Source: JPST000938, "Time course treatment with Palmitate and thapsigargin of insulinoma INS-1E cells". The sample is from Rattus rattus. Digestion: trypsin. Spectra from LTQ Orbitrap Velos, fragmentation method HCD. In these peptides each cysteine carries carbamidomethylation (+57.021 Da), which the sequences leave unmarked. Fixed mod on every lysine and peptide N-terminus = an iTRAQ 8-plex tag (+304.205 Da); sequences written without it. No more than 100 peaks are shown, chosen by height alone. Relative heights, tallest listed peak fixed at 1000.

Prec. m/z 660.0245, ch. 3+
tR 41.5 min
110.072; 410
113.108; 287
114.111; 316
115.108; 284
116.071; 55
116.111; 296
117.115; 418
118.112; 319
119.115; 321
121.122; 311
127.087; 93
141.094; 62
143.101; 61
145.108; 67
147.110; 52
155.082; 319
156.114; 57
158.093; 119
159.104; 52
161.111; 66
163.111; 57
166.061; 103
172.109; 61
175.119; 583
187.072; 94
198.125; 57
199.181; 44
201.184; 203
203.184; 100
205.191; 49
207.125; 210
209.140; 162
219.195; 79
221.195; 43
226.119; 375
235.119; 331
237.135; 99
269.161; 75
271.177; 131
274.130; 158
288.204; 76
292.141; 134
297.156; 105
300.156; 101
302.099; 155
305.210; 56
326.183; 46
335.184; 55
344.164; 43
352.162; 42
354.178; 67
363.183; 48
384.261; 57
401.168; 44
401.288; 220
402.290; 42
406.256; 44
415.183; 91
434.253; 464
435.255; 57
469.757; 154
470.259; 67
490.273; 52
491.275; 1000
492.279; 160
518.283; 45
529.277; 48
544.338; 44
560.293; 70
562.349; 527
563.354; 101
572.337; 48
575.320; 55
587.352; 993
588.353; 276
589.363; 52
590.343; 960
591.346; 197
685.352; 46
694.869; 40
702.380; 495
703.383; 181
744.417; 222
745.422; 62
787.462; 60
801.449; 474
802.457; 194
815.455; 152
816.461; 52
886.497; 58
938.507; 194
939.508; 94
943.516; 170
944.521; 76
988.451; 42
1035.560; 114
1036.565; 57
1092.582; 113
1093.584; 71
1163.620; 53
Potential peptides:
1) EGVPGAAGPHVDGELLR, 0.99
Elemental formula: C79[13C]7H140N25[15N]O27; Calculated mass: 1977.0586 Da; Share of listed intensity explained: 88%; Bonds covered: 14 of 16; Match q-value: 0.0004; Observed mass: 1977.052 Da
Matched peaks: 110.07 = Imm-H, 113.11 = reporter ion, 114.11 = reporter ion, 115.11 = reporter ion, 116.11 = reporter ion, 117.12 = reporter ion, 118.11 = reporter ion, 119.12 = reporter ion, 121.12 = reporter ion, 127.09 = int PG-CO, 155.08 = int PG, 158.09 = y1-NH3, 175.12 = y1, 187.07 = int GE, 207.13 = int PH-CO, 209.14 = int HV-CO, 226.12 = int PGA, 235.12 = int PH, 237.14 = int HV, 271.18 = y2-NH3, 288.20 = y2, 292.14 = int GPH, 297.16 = int PGAA, 300.16 = int GEL, 302.10 = int DGE, 305.21 = cleaved tag, 352.16 = int HVD, 354.18 = int PGAAG, 363.18 = int AGPH, 384.26 = y3-NH3, 401.17 = int VDGE, 401.29 = y3, 402.29 = y3 M+1, 415.18 = int DGEL, 434.25 = b1, 435.26 = b1 M+1, 469.76 = y8²⁺, 470.26 = y8²⁺ M+1, 491.28 = b2, 492.28 = b2 M+1, 518.28 = y9²⁺, 562.35 = a3, 563.35 = a3 M+1, 572.34 = b3-H2O, 587.35 = y5, 588.35 = y5 M+1, 589.36 = y5 M+2, 590.34 = b3, 591.35 = b3 M+1, 685.35 = y6-NH3, 694.87 = y14²⁺, 702.38 = y6, 703.38 = y6 M+1, 744.42 = b5, 745.42 = b5 M+1, 787.46 = a6, 801.45 = y7, 802.46 = y7 M+1, 815.46 = b6, 816.46 = b6 M+1, 886.50 = b7, 938.51 = y8, 939.51 = y8 M+1, 943.52 = b8, 944.52 = b8 M+1, 1035.56 = y9, 1036.57 = y9 M+1, 1092.58 = y10, 1093.58 = y10 M+1, 1163.62 = y11